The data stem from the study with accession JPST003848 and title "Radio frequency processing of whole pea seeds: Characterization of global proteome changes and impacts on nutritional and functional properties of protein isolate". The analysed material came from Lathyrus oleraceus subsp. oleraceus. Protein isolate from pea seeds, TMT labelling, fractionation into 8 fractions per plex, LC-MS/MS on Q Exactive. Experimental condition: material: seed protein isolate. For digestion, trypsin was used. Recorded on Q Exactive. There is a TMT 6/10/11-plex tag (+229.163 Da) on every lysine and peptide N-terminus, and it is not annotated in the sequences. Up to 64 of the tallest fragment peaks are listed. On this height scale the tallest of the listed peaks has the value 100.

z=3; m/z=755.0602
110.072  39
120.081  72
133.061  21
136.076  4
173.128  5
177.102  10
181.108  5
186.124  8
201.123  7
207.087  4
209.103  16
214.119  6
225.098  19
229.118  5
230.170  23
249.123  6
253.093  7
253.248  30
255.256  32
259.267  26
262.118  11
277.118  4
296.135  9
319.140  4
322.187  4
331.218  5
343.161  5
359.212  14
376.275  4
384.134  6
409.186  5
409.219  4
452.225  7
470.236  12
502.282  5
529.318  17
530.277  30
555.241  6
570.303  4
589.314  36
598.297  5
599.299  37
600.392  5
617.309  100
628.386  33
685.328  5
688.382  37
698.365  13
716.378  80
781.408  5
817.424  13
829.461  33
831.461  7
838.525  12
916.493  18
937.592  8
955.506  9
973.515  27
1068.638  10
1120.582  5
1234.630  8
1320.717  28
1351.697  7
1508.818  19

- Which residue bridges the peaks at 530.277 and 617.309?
  They sit 87.032 apart, and that matches serine (S) (residue mass 87.032).

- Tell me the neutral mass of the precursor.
  Neutral mass = 3 × (m/z − 1.00728) = 2262.159 Da.

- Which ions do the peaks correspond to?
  {"617.309": "b4", "716.378": "b5", "120.081": "immonium F", "110.072": "immonium H", "599.299": "b4-18", "688.382": "a5", "589.314": "a4", "829.461": "b6", "530.277": "b3", "973.515": "b8", "230.170": "cleaved tag", "133.061": "y1", "225.098": "internal HS", "916.493": "b7", "209.103": "internal AH", "359.212": "b1", "698.365": "b5-18", "470.236": "y4", "262.118": "internal FN", "296.135": "internal AHS", "955.506": "b8-18", "186.124": "internal NV-28", "1234.630": "b10", "452.225": "y4-18", "201.123": "internal LS", "214.119": "internal NV", "249.123": "internal EF-28", "181.108": "internal AH-28", "331.218": "a1", "502.282": "a3", "1120.582": "b9", "343.161": "internal NVE", "229.118": "y2-17", "173.128": "internal LS-28", "322.187": "internal LAH", "409.219": "internal LAHS", "207.087": "internal HS-18", "319.140": "internal GFN", "277.118": "internal EF"}

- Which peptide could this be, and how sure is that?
  #1 EGNSVLSGFNVEFLAHSLN [very strong]

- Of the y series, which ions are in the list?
  y1 and y4.